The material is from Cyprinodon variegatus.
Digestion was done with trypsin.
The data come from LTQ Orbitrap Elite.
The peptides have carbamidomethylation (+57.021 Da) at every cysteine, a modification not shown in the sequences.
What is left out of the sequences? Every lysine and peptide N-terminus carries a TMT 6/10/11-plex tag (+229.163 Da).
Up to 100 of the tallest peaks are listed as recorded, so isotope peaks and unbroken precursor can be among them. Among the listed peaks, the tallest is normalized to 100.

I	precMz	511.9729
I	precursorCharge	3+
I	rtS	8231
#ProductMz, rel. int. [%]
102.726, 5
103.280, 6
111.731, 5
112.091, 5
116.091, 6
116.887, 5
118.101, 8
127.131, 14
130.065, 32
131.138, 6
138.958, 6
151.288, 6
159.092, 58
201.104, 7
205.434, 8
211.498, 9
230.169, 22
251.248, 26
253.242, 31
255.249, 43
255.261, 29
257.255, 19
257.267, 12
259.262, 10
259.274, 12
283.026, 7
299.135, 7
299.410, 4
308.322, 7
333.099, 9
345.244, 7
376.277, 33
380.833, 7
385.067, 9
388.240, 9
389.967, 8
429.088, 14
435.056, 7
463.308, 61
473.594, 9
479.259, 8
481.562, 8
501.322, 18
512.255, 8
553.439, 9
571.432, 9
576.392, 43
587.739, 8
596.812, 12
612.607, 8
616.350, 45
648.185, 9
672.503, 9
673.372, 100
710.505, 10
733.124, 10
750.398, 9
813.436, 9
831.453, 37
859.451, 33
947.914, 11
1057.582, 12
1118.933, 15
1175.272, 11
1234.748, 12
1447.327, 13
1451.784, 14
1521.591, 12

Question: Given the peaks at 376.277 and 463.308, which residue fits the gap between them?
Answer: Gap of 87.031 observed, consistent with residue mass 87.032 for serine (S).

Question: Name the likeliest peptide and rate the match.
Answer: GTLDGWVLSK
Confidence: 0.99

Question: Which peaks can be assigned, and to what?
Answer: y(1)+ = 376.277, y(2)+ = 463.308, y(3)+ = 576.392, b(2)+ = 388.240, b(3)+ = 501.322, b(4)+ = 616.350, b(5)+ = 673.372, b(6)+ = 859.451, a(6)+ = 831.453, imm W = 159.092, whole tag = 230.169, tag reporter = 127.131, tag reporter = 131.138

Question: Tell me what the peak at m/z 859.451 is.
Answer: m/z 859.451 = b(6)+; the first 6 residues (GTLDGW), charge 1+.